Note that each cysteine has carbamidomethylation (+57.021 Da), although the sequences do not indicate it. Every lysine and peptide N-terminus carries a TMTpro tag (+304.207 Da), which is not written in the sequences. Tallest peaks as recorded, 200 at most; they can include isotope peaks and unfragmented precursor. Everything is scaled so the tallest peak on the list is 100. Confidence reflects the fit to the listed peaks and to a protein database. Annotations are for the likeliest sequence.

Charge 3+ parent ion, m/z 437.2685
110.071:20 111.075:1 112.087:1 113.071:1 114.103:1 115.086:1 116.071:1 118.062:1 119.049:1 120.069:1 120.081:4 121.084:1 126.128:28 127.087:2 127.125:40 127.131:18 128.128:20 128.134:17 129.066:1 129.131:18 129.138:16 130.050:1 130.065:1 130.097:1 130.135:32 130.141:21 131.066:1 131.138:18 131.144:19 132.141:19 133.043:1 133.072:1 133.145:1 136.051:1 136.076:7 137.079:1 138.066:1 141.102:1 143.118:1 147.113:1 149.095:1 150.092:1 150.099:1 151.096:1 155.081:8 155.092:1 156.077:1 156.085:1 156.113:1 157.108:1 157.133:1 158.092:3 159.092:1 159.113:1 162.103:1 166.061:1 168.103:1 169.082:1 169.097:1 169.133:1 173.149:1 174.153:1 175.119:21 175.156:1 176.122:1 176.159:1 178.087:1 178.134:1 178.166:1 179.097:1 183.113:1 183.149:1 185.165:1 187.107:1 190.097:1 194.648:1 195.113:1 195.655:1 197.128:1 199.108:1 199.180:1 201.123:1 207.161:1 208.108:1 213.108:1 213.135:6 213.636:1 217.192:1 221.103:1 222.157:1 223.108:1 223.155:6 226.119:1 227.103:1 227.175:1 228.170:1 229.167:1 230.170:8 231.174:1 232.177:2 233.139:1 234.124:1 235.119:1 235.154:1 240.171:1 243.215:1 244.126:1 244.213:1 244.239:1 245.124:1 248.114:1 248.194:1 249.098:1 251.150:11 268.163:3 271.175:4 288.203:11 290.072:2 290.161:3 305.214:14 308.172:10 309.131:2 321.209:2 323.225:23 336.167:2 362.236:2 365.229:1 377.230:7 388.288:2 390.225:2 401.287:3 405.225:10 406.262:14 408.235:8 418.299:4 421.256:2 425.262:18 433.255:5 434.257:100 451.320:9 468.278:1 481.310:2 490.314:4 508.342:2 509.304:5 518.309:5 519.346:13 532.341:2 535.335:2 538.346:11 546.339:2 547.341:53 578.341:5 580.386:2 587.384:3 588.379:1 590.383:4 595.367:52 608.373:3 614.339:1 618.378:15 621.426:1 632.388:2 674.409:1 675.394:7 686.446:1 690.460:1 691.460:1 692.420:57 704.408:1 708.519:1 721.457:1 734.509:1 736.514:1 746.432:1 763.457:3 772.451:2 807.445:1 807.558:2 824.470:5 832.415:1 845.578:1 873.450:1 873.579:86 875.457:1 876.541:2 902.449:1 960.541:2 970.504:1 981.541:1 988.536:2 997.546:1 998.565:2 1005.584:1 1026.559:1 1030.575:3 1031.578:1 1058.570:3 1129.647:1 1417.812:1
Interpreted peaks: {"175.119": "y(1) +R", "288.203": "y(2) +L", "425.262": "y(3) +H", "213.135": "y(3)++", "538.346": "y(4) +L", "595.367": "y(5) +G", "692.420": "y(6) +P", "763.457": "y(7) +A", "876.541": "y(8) +L", "434.257": "b(1) +E", "547.341": "b(2) +L", "618.378": "b(3) +A", "772.451": "b(5) +PG", "157.108": "y(1)-H2O", "158.092": "y(1)-NH3", "271.175": "y(2)-NH3", "408.235": "y(3)-NH3", "578.341": "y(5)-NH3", "675.394": "y(6)-NH3", "746.432": "y(7)-NH3", "406.262": "a(1)", "519.346": "a(2)", "590.383": "a(3)", "127.087": "internal-PG-CO", "141.102": "internal-AP-CO", "155.081": "internal-PG", "169.097": "internal-AP", "223.155": "internal-LH-CO", "226.119": "internal-APG", "251.150": "internal-LH", "308.172": "internal-GLH", "405.225": "internal-PGLH", "421.256": "internal-GLHL", "518.309": "internal-PGLHL", "110.071": "imm H", "112.087": "imm R-NH3", "305.214": "intact tag", "126.128": "tag reporter", "127.125": "tag reporter", "127.131": "tag reporter", "128.128": "tag reporter", "128.134": "tag reporter", "129.131": "tag reporter", "129.138": "tag reporter", "130.135": "tag reporter", "130.141": "tag reporter", "131.138": "tag reporter", "131.144": "tag reporter", "132.141": "tag reporter", "133.145": "tag reporter", "111.075": "imm H isotope", "156.085": "internal-PG isotope", "176.122": "y(1) isotope", "213.636": "y(3)++ isotope"}
Top candidate: ELAPGLHLR
Estimated confidence: 99%
Runners-up: none
Mods: only the fixed ones; Chemical formula: C53[13C]7H101N15[15N]2O15; Calculated monoisotopic mass: 1308.7839 Da; Precursor mass error: -0.1 ppm; Bond coverage: 8 of 8; Protein match: Tubulointerstitial nephritis antigen-like (Tinagl1, Q99JR5); Measured neutral mass: 1308.784 Da

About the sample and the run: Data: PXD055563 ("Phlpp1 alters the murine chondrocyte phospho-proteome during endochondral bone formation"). The biological source of the sample is Mus musculus. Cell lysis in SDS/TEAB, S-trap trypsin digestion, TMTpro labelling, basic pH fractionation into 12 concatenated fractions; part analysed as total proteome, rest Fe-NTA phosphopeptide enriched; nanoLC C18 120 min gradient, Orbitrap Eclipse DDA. Conditions of this sample: material: chondrocytes; extract: total protein (unenriched); fraction: 05. enzyme=trypsin.